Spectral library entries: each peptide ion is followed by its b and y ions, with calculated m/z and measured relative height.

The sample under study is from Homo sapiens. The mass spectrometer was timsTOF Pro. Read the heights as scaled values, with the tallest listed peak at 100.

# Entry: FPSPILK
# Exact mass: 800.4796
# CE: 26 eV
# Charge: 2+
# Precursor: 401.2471
245.1284 : 43 "b2"
260.1969 : 45 "y2"
332.1605 : 15 "b3"
373.2809 : 10 "y3"
429.2133 : 22 "b4"
470.3337 : 100 "y4"
542.2973 : 23 "b5"
557.3657 : 39 "y5"
654.4185 : 39 "y6"

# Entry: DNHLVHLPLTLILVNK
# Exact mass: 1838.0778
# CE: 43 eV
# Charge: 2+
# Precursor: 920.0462
261.1557 : 40 "y2"
360.2242 : 100 "y3"
367.1360 : 49 "b3"
473.3082 : 15 "y4"
480.2201 : 86 "b4"
579.2885 : 38 "b5"
586.3923 : 20 "y5"
699.4763 : 29 "y6"
716.3475 : 47 "b6"
800.5240 : 31 "y7"
829.4315 : 35 "b7"
913.6081 : 40 "y8"
1010.6608 : 37 "y9"
1123.7449 : 33 "y10"
1253.7001 : 23 "b11"
1260.8038 : 6 "y11"
1366.7842 : 13 "b12"

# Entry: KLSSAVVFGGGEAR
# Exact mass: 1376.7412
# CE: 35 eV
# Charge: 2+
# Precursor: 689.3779
242.1863 : 51 "b2"
246.1561 : 73 "y2"
432.2201 : 57 "y4"
487.2875 : 60 "b5"
489.2416 : 65 "y5"
546.2631 : 55 "y6"
586.3559 : 65 "b6"
685.4243 : 51 "b7"
693.3315 : 63 "y7"
792.3999 : 53 "y8"
832.4927 : 23 "b8"
889.5142 : 23 "b9"
891.4683 : 100 "y9"
962.5054 : 46 "y10"
1049.5375 : 43 "y11"
1132.5997 : 12 "b12"
1136.5695 : 37 "y12"
1249.6536 : 73 "y13"

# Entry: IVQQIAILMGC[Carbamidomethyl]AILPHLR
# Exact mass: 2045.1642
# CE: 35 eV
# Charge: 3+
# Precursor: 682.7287
213.1598 : 10 "b2"
261.6610 : 7 "y4^2"
288.2030 : 9 "y2"
318.2030 : 12 "y5^2"
341.2183 : 22 "b3"
374.7451 : 16 "y6^2"
410.2636 : 10 "y7^2"
425.2619 : 8 "y3"
469.2769 : 23 "b4"
490.2789 : 14 "y8^2"
518.7897 : 12 "y9^2"
522.3147 : 100 "y4"
582.3610 : 16 "b5"
584.3099 : 7 "y10^2"
635.3987 : 38 "y5"
640.8519 : 9 "y11^2"
653.3981 : 21 "b6"
697.3940 : 10 "y12^2"
732.9125 : 15 "y13^2"
748.4828 : 17 "y6"
766.4822 : 10 "b7"
789.4545 : 2 "y14^2"
819.5200 : 29 "y7"
853.4838 : 14 "y15^2"
879.5662 : 8 "b8"
917.5131 : 6 "y16^2"
979.5506 : 5 "y8"
1010.6067 : 3 "b9"
1036.5720 : 18 "y9"
1167.6125 : 21 "y10"
1280.6967 : 4 "y11"
1393.7806 : 2 "y12"

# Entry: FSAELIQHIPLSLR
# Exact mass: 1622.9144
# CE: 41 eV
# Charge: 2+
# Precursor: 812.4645
235.1077 : 6 "b2"
288.2030 : 15 "y2"
306.1448 : 5 "b3"
375.2350 : 8 "y3"
435.1874 : 18 "b4"
488.3191 : 6 "y4"
548.2715 : 14 "b5"
585.3719 : 100 "y5"
661.3555 : 21 "b6"
698.4559 : 32 "y6"
789.4141 : 9 "b7"
835.5148 : 41 "y7"
926.4730 : 10 "b8"
963.5734 : 28 "y8"
1039.5571 : 8 "b9"
1076.6575 : 12 "y9"
1189.7416 : 6 "y10"
1318.7842 : 3 "y11"
1336.7260 : 3 "b12"
1389.8213 : 3 "y12"

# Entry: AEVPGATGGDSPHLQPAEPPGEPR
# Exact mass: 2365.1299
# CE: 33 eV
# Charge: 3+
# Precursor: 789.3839
201.0870 : 34 "b2"
272.1717 : 58 "y2"
300.1554 : 35 "b3"
326.6743 : 34 "y6^2"
397.2082 : 24 "b4"
401.2143 : 24 "y3"
454.2296 : 20 "b5"
458.2358 : 34 "y4"
525.2667 : 36 "b6"
539.2698 : 34 "y10^2"
555.2885 : 24 "y5"
595.8118 : 21 "y11^2"
626.3144 : 25 "b7"
652.3413 : 59 "y6"
664.3413 : 25 "y12^2"
683.3359 : 12 "b8"
709.3389 : 22 "b15^2"
712.8677 : 34 "y13^2"
756.3837 : 37 "y14^2"
757.8654 : 34 "b16^2"
781.3839 : 19 "y7"
842.4079 : 14 "y16^2"
855.3843 : 24 "b10"
857.9052 : 42 "b18^2"
870.9186 : 28 "y17^2"
921.4424 : 56 "y18^2"
949.4738 : 100 "y9"
956.9611 : 59 "y19^2"
985.4717 : 79 "y20^2"
1033.9982 : 80 "y21^2"
1077.5323 : 27 "y10"
1083.5323 : 7 "y22^2"
1190.6165 : 29 "y11"

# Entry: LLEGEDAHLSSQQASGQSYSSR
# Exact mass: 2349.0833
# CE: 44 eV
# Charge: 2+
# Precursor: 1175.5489
349.1830 : 100 "y3"
356.2180 : 53 "b3"
599.2784 : 14 "y5"
657.3090 : 61 "b6"
784.3584 : 47 "y7"
865.4050 : 93 "b8"
871.3904 : 69 "y8"
942.4276 : 60 "y9"
978.4891 : 14 "b9"
1065.5211 : 28 "b10"
1070.4861 : 64 "y10"
1285.5768 : 15 "y12"
1372.6088 : 14 "y13"
1485.6929 : 40 "y14"

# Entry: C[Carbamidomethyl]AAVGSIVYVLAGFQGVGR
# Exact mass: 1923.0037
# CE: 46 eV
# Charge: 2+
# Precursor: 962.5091
232.0750 : 19 "b2"
232.1404 : 42 "y2"
303.1122 : 100 "b3"
388.2303 : 33 "y4"
402.1806 : 28 "b4"
459.2020 : 34 "b5"
516.2889 : 21 "y5"
546.2341 : 31 "b6"
659.3181 : 18 "b7"
663.3573 : 22 "y6"
720.3787 : 45 "y7"
758.3865 : 26 "b8"
791.4159 : 91 "y8"
904.4999 : 47 "y9"
921.4499 : 24 "b9"
1003.5684 : 27 "y10"
1020.5183 : 7 "b10"
1133.6023 : 24 "b11"
1166.6317 : 42 "y11"
1265.7001 : 27 "y12"
1378.7842 : 7 "y13"
1465.8162 : 5 "y14"
1522.8376 : 14 "y15"

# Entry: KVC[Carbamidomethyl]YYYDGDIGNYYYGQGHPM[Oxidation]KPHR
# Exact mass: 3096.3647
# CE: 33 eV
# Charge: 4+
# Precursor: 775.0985
388.2013 : 21 "b3"
391.2105 : 25 "y6^2"
409.2306 : 36 "y3"
459.7400 : 37 "y7^2"
525.2235 : 38 "b8^2"
537.3256 : 5 "y4"
551.2646 : 34 "b4"
552.2800 : 31 "y9^2"
580.7907 : 100 "y10^2"
582.7369 : 12 "b9^2"
639.2790 : 5 "b10^2"
662.3224 : 56 "y11^2"
667.7897 : 44 "b11^2"
714.3279 : 45 "b5"
743.8541 : 55 "y12^2"
781.4138 : 25 "y6"
806.3428 : 24 "b13^2"
825.3857 : 57 "y13^2"
877.3913 : 29 "b6"
882.4072 : 25 "y14^2"
887.8745 : 22 "b14^2"
910.9179 : 36 "y15^2"
918.4727 : 41 "y7"
967.4600 : 12 "y16^2"
975.4941 : 24 "y8"
992.4182 : 29 "b7"
1024.9734 : 12 "y17^2"
1049.4397 : 5 "b8"
1053.4841 : 36 "y18^2"
1103.5527 : 5 "y9"
1110.9977 : 6 "y19^2"
1160.5742 : 5 "y10"
1164.4667 : 41 "b9"
1192.5293 : 19 "y20^2"
1277.5507 : 5 "b10"
1334.5721 : 20 "b11"
1448.6151 : 21 "b12"

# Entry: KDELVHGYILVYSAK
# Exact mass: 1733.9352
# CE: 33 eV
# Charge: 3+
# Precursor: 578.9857
218.1499 : 40 "y2"
244.1292 : 54 "b2"
305.1819 : 32 "y3"
361.6952 : 59 "b6^2"
373.1718 : 30 "b3"
390.2060 : 27 "b7^2"
468.2453 : 62 "y4"
471.7376 : 32 "b8^2"
486.2558 : 27 "b4"
507.2870 : 22 "y9^2"
528.2797 : 53 "b9^2"
567.3137 : 30 "y5"
575.8164 : 52 "y10^2"
584.8217 : 26 "b10^2"
585.3243 : 84 "b5"
634.3559 : 32 "b11^2"
680.3978 : 100 "y6"
681.8926 : 17 "y12^2"
722.3832 : 40 "b6"
779.4046 : 5 "b7"
793.4818 : 44 "y7"
794.9221 : 43 "b14^2"
803.9274 : 26 "y14^2"
942.4680 : 15 "b8"
956.5452 : 24 "y8"
1013.5666 : 21 "y9"
1055.5520 : 5 "b9"
1150.6255 : 5 "y10"
1168.6361 : 5 "b10"
1249.6940 : 13 "y11"
1267.7045 : 12 "b11"

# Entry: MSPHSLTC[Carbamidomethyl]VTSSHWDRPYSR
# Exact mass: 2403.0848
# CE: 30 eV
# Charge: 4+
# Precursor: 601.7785
377.6812 : 19 "b7^2"
453.1915 : 12 "b4"
457.6966 : 17 "b8^2"
490.2408 : 25 "y7^2"
522.2671 : 21 "y4"
540.2235 : 15 "b5"
557.7546 : 18 "b10^2"
558.7703 : 47 "y8^2"
601.2706 : 17 "b11^2"
602.2863 : 36 "y9^2"
645.8024 : 40 "y10^2"
653.3076 : 19 "b6"
678.3682 : 18 "y5"
696.3262 : 100 "y11^2"
745.8604 : 24 "y12^2"
754.3552 : 15 "b7"
806.3558 : 4 "b14^2"
825.8757 : 25 "y13^2"
876.3995 : 19 "y14^2"
914.3859 : 22 "b8"
976.4576 : 17 "y16^2"
1013.4543 : 11 "b9"
1044.9871 : 19 "y17^2"

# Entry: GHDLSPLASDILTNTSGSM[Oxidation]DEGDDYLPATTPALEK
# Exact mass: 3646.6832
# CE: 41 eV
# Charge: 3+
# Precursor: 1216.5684
423.1987 : 27 "b4"
464.2609 : 100 "y9^2"
510.2307 : 7 "b5"
557.3293 : 48 "y5"
607.2834 : 40 "b6"
610.3195 : 77 "b12^2"
658.3770 : 40 "y6"
720.3675 : 9 "b7"
759.4247 : 15 "y7"
791.4046 : 16 "b8"
830.4618 : 20 "y8"
878.4366 : 21 "b9"
927.5146 : 63 "y9"
1013.4515 : 27 "y19^2"
1040.5986 : 6 "y10"
1056.9675 : 29 "y20^2"
1079.4839 : 32 "b21^2"
1106.5476 : 41 "b11"
1107.4913 : 35 "y21^2"
1107.9946 : 15 "b22^2"
1164.5128 : 49 "y22^2"
1165.5081 : 43 "b23^2"
1203.6620 : 12 "y11"
1215.0366 : 29 "y23^2"
1219.6317 : 30 "b12"
1271.5787 : 32 "y24^2"
1304.5532 : 17 "b25^2"
1434.7223 : 38 "b14"
1495.6641 : 23 "b29^2"
1546.1879 : 30 "b30^2"